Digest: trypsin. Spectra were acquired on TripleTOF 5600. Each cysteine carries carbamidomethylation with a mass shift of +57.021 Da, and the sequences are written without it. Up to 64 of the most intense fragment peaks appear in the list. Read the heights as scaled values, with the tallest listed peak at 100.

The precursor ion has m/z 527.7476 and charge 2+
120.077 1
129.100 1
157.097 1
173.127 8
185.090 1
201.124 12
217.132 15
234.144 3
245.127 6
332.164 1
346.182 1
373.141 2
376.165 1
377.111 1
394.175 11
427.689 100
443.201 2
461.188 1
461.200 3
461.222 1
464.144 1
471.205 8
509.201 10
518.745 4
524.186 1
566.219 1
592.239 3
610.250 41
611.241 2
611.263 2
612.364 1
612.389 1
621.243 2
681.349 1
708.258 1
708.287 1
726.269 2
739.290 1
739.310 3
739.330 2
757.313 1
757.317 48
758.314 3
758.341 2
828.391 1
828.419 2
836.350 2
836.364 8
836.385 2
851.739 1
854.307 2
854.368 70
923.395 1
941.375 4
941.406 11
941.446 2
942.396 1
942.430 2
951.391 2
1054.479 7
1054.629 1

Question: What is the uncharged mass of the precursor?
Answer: The neutral mass is 1053.481 Da, from (m/z − 1.00728) × 2.

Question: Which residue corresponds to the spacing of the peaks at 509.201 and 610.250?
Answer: Gap 101.049: threonine (T), residue mass 101.048.

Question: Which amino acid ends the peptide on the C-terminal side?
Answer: The residue is lysine (K).

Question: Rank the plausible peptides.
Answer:
1. ISPFTDCSK (99%)

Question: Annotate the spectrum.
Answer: 234.14 -> y2 +SK, 394.18 -> y3 +C, 509.20 -> y4 +D, 610.25 -> y5 +T, 757.32 -> y6 +F, 854.37 -> y7 +P, 427.69 -> y7^2, 941.41 -> y8 +S, 471.21 -> y8^2, 201.12 -> b2 +IS, 376.17 -> y3-H2O, 592.24 -> y5-H2O, 739.31 -> y6-H2O, 836.36 -> y7-H2O, 923.40 -> y8-H2O, 173.13 -> a2, 518.75 -> precursor-H2O^2, 1054.48 -> precursor, 157.10 -> internal SP-CO, 185.09 -> internal SP, 217.13 -> internal PF-CO, 245.13 -> internal PF, 377.11 -> internal TDC, 461.20 -> internal PFTD, 464.14 -> internal TDCS, 758.31 -> y6 isotope